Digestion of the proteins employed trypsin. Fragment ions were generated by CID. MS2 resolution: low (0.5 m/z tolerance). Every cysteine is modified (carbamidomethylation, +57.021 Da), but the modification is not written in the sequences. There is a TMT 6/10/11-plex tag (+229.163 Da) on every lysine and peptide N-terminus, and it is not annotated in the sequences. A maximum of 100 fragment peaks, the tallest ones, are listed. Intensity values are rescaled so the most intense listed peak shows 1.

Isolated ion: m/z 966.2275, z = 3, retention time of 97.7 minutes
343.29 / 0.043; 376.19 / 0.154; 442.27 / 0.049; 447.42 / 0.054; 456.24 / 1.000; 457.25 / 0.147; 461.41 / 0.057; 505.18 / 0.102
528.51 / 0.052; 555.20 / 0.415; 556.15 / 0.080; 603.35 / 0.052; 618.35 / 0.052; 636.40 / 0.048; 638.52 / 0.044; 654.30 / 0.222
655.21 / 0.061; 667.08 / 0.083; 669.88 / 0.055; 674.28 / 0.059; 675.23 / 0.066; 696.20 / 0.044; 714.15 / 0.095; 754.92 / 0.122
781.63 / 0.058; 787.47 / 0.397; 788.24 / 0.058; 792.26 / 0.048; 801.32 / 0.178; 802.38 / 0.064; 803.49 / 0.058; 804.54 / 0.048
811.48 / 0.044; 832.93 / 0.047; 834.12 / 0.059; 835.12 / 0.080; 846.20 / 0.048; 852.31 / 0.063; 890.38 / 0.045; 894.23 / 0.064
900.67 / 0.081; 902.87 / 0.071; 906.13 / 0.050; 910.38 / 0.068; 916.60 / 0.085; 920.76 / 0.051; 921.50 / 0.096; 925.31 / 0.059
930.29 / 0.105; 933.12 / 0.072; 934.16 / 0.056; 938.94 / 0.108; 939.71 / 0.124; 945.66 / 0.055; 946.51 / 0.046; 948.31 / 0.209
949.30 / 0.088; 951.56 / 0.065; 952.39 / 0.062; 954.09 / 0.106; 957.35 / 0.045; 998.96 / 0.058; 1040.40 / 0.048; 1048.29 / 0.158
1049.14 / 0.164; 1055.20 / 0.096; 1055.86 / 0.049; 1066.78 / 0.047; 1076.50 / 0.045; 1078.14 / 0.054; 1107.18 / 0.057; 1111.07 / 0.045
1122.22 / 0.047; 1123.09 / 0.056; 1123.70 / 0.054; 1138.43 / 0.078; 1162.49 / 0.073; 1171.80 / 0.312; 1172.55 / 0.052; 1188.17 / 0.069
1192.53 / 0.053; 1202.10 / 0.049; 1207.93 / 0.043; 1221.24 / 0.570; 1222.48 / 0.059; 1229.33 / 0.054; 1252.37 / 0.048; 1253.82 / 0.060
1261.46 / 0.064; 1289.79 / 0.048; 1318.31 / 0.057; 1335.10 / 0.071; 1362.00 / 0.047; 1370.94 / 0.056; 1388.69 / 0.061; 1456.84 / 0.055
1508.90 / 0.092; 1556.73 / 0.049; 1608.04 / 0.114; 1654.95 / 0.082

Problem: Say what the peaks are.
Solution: 343.29 = b(1), 456.24 = y(4) or b(2), 555.20 = y(5), 556.15 = y(5) isotope, 603.35 = b(3), 654.30 = y(6), 655.21 = y(6) isotope, 674.28 = b(4), 754.92 = b(13)++, 787.47 = b(5), 801.32 = y(7), 802.38 = y(7) isotope, 921.50 = y(17)++, 1048.29 = b(18)++, 1171.80 = b(20)++, 1221.24 = y(23)++ or b(21)++, 1388.69 = y(12), 1508.90 = b(13), 1608.04 = b(14)

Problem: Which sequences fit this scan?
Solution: IIFALPGNPVSAVVTCNLFVVPALR - 99%